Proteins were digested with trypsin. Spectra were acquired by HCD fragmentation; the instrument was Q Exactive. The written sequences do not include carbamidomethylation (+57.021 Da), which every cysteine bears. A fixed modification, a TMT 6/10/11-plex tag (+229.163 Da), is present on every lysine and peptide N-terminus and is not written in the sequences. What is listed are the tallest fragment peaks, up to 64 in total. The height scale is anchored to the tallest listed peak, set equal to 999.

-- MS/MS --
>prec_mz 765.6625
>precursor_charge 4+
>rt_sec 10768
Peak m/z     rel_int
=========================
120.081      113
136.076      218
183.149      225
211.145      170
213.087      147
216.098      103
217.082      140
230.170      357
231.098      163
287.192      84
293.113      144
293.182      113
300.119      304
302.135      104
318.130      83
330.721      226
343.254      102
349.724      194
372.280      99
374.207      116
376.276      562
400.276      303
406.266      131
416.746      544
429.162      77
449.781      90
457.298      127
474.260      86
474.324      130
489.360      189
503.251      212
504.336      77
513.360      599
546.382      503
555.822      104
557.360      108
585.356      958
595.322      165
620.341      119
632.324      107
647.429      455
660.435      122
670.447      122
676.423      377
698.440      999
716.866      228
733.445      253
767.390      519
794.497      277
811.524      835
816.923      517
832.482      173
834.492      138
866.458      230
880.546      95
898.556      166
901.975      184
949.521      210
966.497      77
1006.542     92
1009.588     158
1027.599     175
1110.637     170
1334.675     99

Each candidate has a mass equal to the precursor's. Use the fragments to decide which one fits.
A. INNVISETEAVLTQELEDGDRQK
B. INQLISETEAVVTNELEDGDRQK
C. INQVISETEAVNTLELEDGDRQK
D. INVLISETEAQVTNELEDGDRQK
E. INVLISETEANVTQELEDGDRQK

Selected: B, INQLISETEAVVTNELEDGDRQK. Tally of matched b and y ions: 10 for A, 21 for B, 11 for C, 13 for D and 10 for E.

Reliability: 99%
Marked peaks: 213.087 internal ET-H2O; 216.098 internal TN; 217.082 internal SE; 230.170 whole tag; 231.098 internal ET; 300.119 internal SET-H2O; 302.135 internal TEA; 318.130 internal SET; 330.721 y(3)++; 343.254 b(1); 376.276 y(1); 416.746 y(5)++; 457.298 b(2); 474.260 y(6)++; 504.336 y(2); 557.360 a(3); 585.356 b(3); 595.322 y(8)++; 660.435 y(3); 670.447 a(4); 698.440 b(4); 716.866 y(10)++; 767.390 y(11)++; 794.497 b(5)-NH3; 811.524 b(5); 816.923 y(12)++; 832.482 y(5); 866.458 y(13)++; 880.546 b(6)-H2O; 898.556 b(6); 901.975 y(14)++; 966.497 y(15)++; 1009.588 b(7)-H2O; 1027.599 b(7); 1110.637 b(8)-H2O